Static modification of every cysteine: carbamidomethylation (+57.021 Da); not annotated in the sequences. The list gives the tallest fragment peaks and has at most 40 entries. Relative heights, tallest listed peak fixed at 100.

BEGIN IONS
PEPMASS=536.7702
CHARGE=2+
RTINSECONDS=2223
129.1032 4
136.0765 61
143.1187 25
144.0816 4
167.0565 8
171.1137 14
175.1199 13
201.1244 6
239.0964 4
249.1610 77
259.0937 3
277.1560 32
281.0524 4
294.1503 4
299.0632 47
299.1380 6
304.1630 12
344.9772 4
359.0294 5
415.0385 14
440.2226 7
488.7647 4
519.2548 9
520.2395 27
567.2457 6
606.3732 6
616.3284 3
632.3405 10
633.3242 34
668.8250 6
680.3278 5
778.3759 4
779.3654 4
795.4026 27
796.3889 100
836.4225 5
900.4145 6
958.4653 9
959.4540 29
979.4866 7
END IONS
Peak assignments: 136.0765 (imm(Y)), 175.1199 (y1), 201.1244 (int LS), 249.1610 (a2), 259.0937 (int Q(deam)E), 277.1560 (b2), 304.1630 (y2), 440.2226 (b3), 520.2395 (y4), 633.3242 (y5), 778.3759 (y6-H2O), 779.3654 (y6-NH3), 796.3889 (y6), 959.4540 (y7)
Top hit: IYYLSQ(deam)ER
Reliability: confident, 99%
Next best: none
PTMs: deamidation on Q6 | Molecular formula: C49H73N11O16 | Theoretical neutral mass: 1071.5237 Da | Precursor mass error: +2.0 ppm | Explained intensity: 63% | Bond coverage: 6 of 7 | From protein: Urea transporter 2 (SLC14A2, Q15849) | Location: 897-904 | Protein's organism: Homo sapiens

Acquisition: Sample organism: Homo sapiens. Protease for the digest: trypsin. Frag. method: HCD.